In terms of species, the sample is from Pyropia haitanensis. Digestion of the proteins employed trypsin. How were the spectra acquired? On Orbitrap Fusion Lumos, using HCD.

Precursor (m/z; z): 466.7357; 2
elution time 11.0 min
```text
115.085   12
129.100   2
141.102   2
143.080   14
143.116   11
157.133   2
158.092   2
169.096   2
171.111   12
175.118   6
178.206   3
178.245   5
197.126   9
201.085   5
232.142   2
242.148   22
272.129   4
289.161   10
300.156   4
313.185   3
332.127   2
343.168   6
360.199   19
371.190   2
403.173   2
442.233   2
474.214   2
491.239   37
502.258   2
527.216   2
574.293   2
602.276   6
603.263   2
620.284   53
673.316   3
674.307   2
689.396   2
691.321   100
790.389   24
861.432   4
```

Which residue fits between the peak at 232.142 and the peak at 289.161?
The interval measures 57.019 and matches glycine (G), residue mass 57.021.

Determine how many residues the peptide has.
A total of 10 residues.

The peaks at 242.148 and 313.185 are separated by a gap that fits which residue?
Measured gap 71.037 versus residue mass 71.037: a match to alanine (A).

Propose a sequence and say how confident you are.
AAVAEMAGGR (confidence 0.99)

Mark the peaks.
mz,ion
115.085,a2+
143.080,b2+
158.092,y1-NH3+
175.118,y1+
201.085,internal AE
232.142,y2+
242.148,b3+
289.161,y3+
300.156,internal VAE
313.185,b4+
332.127,internal AEM
343.168,y4-NH3+
360.199,y4+
371.190,internal AVAE
442.233,b5+
474.214,y5-NH3+
491.239,y5+
602.276,y6-H2O+
603.263,y6-NH3+
620.284,y6+
673.316,y7-H2O+
691.321,y7+
790.389,y8+
861.432,y9+

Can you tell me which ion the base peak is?
It is y7+ at m/z 691.321: the last 7 residues (AEMAGGR), charge 1+.